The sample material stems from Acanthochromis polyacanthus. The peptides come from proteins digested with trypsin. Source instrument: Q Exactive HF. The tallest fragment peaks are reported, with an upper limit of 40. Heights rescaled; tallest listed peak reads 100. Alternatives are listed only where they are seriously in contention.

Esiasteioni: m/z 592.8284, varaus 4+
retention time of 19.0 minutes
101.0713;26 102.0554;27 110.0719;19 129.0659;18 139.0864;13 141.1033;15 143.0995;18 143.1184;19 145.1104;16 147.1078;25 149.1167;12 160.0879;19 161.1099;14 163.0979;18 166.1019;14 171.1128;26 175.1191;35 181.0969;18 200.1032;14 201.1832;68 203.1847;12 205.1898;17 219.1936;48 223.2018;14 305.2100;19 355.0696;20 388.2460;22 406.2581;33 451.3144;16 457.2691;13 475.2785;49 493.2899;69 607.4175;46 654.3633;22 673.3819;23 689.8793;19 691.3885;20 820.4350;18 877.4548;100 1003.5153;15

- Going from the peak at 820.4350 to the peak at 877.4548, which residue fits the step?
  The two peaks differ by 57.0198; this matches glycine (G), residue mass 57.0215.

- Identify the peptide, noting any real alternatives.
  [+304.2054]-TSPTEGLAGAQTDLDK[+304.2054]R
Conf.: almost certain, 99%

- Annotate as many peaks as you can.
  b6 = 877.4548, b2 = 493.2899, b2-H2O = 475.2785, y2 = 607.4175, y1 = 175.1191, b1 = 406.2581, immonium E = 102.0554, immonium Q = 101.0713, GL internal = 171.1128, b4-H2O = 673.3819, y9(2+) = 654.3633, b4 = 691.3885, GL-CO internal = 143.1184, y10(2+) = 689.8793, whole tag = 305.2100, b5 = 820.4350, AG internal = 129.0659, AQ internal = 200.1032

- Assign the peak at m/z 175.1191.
  mz=175.1191; ion=y1; description=the last residue (R), charge 1+

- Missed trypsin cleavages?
  1 (after K16).

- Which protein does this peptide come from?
  ATPase plasma membrane Ca2+ transporting 2 (A0A3Q1ENI2), residues 62 to 78 (not unique: other genes encoding it, 5).

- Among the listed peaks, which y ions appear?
  y1, y2, y9 and y10.